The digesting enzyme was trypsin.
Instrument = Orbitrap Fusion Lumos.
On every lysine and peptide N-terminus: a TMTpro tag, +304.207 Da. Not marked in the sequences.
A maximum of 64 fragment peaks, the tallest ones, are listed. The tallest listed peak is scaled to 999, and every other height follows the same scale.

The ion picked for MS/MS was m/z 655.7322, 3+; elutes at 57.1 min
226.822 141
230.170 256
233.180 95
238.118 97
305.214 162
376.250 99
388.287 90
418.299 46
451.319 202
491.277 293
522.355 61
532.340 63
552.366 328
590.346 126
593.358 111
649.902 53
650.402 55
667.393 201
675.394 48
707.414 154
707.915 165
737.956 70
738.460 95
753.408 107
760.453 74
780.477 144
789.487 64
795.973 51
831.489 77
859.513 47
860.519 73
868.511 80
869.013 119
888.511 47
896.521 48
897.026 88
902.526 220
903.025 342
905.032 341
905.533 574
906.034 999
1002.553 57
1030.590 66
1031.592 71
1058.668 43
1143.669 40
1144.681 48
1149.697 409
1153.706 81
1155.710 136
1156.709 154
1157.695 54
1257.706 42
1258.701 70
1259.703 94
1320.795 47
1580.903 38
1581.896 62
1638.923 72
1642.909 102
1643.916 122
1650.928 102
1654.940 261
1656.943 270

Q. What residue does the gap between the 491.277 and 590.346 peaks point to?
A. The distance between the peaks is 99.069, which fits the residue mass of valine (V), 99.068.

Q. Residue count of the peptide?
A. Its length is 9 residues.

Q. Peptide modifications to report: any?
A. Nope.

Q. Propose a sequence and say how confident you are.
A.
1. ADVYKIDTK 99%

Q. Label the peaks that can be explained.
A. 451.319 y1+ +K, 552.366 y2+ +T, 667.393 y3+ +D, 780.477 y4+ +I, 737.956 y7++ +VYK, 376.250 b1+ +A, 491.277 b2+ +D, 590.346 b3+ +V, 753.408 b4+ +Y, 593.358 b5++ +K, 649.902 b6++ +I, 707.414 b7++ +D, 305.214 intact tag, 650.402 b6++ isotope, 707.915 b7++ isotope, 738.460 y7++ isotope